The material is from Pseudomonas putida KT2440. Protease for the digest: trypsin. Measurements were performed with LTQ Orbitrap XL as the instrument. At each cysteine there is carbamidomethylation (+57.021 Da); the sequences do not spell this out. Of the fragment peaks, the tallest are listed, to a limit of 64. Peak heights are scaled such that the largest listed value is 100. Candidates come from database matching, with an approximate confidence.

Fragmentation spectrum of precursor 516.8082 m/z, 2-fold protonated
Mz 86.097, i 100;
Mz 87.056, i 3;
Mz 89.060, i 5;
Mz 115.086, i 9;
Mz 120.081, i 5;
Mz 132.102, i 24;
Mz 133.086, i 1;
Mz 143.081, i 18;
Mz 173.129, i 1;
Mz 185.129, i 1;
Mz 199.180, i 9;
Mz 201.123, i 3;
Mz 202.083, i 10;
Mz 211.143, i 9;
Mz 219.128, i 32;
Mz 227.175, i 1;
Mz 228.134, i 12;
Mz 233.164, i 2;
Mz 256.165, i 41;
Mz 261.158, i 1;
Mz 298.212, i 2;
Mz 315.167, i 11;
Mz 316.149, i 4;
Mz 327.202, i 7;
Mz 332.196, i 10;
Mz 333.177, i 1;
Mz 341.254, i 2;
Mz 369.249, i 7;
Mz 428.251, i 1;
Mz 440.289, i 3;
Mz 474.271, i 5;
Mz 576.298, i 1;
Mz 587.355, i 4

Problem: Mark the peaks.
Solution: y1 +L at 132.102; y3 +NS at 333.177; b2 +AA at 143.081; b3 +L at 256.165; b4 +L at 369.249; b5 +A at 440.289; b6 +F at 587.355; y2-H2O at 201.123; y3-H2O at 315.167; y3-NH3 at 316.149; y4-H2O at 428.251; y5-NH3 at 576.298; a2 at 115.086; a4 at 341.254; internal-AL at 185.129; internal-LL-CO at 199.180; internal-NS at 202.083; internal-LL at 227.175; internal-LN at 228.134; internal-FL-CO at 233.164; internal-FL at 261.158; internal-ALL at 298.212; internal-LAF at 332.196; imm L/I at 86.097; imm N at 87.056; imm F at 120.081

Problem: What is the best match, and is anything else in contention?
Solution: AALLAFLNSL, probability 99%

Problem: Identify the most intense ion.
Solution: m/z 86.097 corresponds to imm L/I, i.e. the immonium ion of leucine or isoleucine.

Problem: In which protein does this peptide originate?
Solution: Cytochrome c domain-containing protein (PP_0910, Q88PE0), residues 466 to 475.

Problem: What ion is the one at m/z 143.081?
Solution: mz=143.081; ion=b2; description=the first 2 residues (AA), charge 1+